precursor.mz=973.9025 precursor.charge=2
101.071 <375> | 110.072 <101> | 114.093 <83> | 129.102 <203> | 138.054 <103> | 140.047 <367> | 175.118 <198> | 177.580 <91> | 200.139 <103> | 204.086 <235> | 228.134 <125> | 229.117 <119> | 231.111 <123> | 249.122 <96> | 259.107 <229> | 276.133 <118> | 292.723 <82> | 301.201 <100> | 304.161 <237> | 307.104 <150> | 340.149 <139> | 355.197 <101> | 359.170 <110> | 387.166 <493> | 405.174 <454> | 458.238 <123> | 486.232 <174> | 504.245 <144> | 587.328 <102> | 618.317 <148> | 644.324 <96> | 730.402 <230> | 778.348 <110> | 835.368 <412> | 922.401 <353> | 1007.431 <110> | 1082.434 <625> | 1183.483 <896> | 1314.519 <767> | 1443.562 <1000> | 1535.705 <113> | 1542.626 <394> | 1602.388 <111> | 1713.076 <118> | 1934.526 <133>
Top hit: EFQVEMTC[+57.0215]SGC[+57.0215]SGAVER
Est. probability: 0.99
Chemical formula: C77H123N23O30S3; Monoisotopic mass: 1945.7968 Da; Precursor error: -3.3 ppm; Matched intensity: 71%; Bond coverage: 11 of 16; Protein: Copper transport protein ATOX1 (LOC116308773, A0A6P8J5W7); Protein positions: 6-22; Precursor neutral mass: 1945.790 Da; Residues whose order the peaks leave open: E1-Q3, S12-V15
Peak annotations:
101.071 <375> Imm-Q | 110.072 <101> unknown | 114.093 <83> unknown | 129.102 <203> unknown | 138.054 <103> unknown | 140.047 <367> unknown | 175.118 <198> y1 | 177.580 <91> unknown | 200.139 <103> int. QV-CO | 204.086 <235> unknown | 228.134 <125> int. QV | 229.117 <119> int. VE | 231.111 <123> unknown | 249.122 <96> a2 | 259.107 <229> b2-H2O | 276.133 <118> int. FQ | 292.723 <82> unknown | 301.201 <100> unknown | 304.161 <237> y2 | 307.104 <150> unknown | 340.149 <139> unknown | 355.197 <101> unknown | 359.170 <110> unknown | 387.166 <493> b3-H2O | 405.174 <454> b3 | 458.238 <123> unknown | 486.232 <174> b4-H2O | 504.245 <144> b4 | 587.328 <102> unknown | 618.317 <148> y6 | 644.324 <96> unknown | 730.402 <230> unknown | 778.348 <110> y7 | 835.368 <412> y8 | 922.401 <353> y9 | 1007.431 <110> unknown | 1082.434 <625> y10 | 1183.483 <896> y11 | 1314.519 <767> y12 | 1443.562 <1000> y13 | 1535.705 <113> unknown | 1542.626 <394> y14 | 1602.388 <111> unknown | 1713.076 <118> unknown | 1934.526 <133> unknown

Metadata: The material is from Actinia fragacea. Proteome survey of the sea anemone Actinia fragacea, comparing the venomous nematocyst extract with four tissues (acrorhagi, tentacles, mesenteric filaments, column) and mucus secretion. Nematocysts were isolated from pooled tentacles of specimen batches, and tissues and mucus were dissected from three specimens, to catalogue toxins, antimicrobial peptides and other bioactive proteins. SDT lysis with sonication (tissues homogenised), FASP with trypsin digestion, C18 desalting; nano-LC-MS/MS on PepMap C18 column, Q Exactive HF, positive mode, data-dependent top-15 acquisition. Sample conditions: extract: SDT buffer protein extract, trypsin digest. Digested with trypsin. Source instrument: Q Exactive HF.